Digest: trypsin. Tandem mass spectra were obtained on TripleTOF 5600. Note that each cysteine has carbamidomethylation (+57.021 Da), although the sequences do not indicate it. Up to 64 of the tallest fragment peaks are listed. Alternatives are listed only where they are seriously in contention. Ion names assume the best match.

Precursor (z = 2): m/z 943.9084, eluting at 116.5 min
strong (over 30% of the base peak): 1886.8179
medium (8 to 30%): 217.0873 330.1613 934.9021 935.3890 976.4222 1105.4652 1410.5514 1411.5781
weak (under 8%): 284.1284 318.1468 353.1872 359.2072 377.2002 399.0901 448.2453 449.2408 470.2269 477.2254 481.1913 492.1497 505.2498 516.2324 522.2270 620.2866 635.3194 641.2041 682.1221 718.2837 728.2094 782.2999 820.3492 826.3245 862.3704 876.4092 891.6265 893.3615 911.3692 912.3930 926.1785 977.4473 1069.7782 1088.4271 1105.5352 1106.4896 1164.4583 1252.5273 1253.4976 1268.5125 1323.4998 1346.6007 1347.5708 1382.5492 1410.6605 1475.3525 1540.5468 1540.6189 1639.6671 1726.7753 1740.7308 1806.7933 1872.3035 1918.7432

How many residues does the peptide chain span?
18 residues.

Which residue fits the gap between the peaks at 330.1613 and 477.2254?
With a residue mass of 147.0684, phenylalanine (F) matches the gap of 147.0641.

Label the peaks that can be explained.
377.2002 y3 +ETK | 448.2453 y4 +A | 505.2498 y5 +G | 620.2866 y6 +D | 862.3704 y8 +NQ | 976.4222 y10 +GG | 1105.4652 y11 +E | 1252.5273 y12 +M(ox) | 1410.5514 y14 +SA | 330.1613 b3 +TDI | 477.2254 b4 +F | 911.3692 b8 | 1382.5492 b13 | 1639.6671 b16 +GAE | 1740.7308 b17 +T | 1088.4271 y11-17 | 1540.6189 y15-17 | 893.3615 b8-18 | 934.9021 precursor-18^2+ | 935.3890 precursor-17^2+

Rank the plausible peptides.
TDIFSAM(ox)EGGNQDGAETK, probability 99%

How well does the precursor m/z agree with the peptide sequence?
The calculated m/z comes out at 943.9073, for an error of +1.2 ppm.

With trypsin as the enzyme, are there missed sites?
No missed sites.

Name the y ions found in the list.
y3, y4, y5, y6, y8, y10, y11, y12 and y14.